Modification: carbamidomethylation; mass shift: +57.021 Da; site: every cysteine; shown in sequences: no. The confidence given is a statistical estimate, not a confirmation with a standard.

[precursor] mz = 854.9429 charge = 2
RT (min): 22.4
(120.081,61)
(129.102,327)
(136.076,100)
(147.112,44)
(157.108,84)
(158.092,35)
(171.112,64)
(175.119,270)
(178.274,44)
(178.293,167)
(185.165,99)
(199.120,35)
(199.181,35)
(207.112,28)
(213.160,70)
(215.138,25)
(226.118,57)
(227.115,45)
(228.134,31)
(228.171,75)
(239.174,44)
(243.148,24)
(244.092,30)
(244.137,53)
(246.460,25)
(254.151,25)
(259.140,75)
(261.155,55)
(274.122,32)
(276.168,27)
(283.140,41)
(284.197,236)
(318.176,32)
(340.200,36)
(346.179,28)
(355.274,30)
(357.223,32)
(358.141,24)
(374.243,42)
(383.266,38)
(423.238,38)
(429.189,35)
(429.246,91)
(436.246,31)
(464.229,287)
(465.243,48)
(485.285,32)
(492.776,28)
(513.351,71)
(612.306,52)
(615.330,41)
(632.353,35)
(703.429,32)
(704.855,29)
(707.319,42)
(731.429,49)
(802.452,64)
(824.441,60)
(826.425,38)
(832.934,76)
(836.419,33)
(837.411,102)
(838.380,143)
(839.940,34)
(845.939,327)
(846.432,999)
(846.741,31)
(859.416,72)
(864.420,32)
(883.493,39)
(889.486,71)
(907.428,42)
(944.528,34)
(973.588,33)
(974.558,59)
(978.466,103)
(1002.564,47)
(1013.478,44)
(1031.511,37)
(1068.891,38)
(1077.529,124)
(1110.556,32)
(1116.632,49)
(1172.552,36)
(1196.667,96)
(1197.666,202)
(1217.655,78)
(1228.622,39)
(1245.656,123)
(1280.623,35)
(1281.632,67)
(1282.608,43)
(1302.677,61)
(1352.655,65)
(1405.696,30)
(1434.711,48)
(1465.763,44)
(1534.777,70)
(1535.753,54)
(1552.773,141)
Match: RSIAGFVASINEGMTR (99%)
Elemental formula: C72H121N23O23S; Source protein: Piwi-like protein 1 (Piwil1, Q9JMB7); Observed mass: 1707.871 Da
Peak labels: y1 = 175.119 | y2 = 276.168 | y4 = 464.229 | y6 = 707.319 | y8 = 907.428 | y9 = 978.466 | y10 = 1077.529 | y12 = 1281.632 | y13 = 1352.655 | y14 = 1465.763 | y15 = 1552.773 | b2 = 244.137 | b3 = 357.223 | b5 = 485.285 | b6 = 632.353 | b7 = 731.429 | b8 = 802.452 | b9 = 889.486 | b10 = 1002.564 | b11 = 1116.632 | b12 = 1245.656 | b13 = 1302.677 | b15 = 1534.777 | y1-18 = 157.108 | y1-17 = 158.092 | y2-17 = 259.140 | y15-17 = 1535.753 | b2-17 = 227.115 | b3-17 = 340.200 | b6-17 = 615.330 | b9-18^2+ = 436.246 | b10-18^2+ = 492.776 | b12-17 = 1228.622 | a12 = 1217.655 | prec-18^2+ = 845.939 | prec-17^2+ = 846.432 | int VA = 171.112 | int IN = 228.134 | int NE = 244.092 | immonium F = 120.081

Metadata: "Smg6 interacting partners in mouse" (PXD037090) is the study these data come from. The sample under study is from Mus musculus. Recorded for this sample: material: chromatoid body from testis; genotype: control (Smg6 floxed, Ngn3-Cre negative); extract: DDX4 immunoprecipitation (chromatoid body isolation). The peptides come from proteins digested with trypsin. The mass spectrometer used was LTQ Orbitrap Elite, with HCD as the fragmentation method.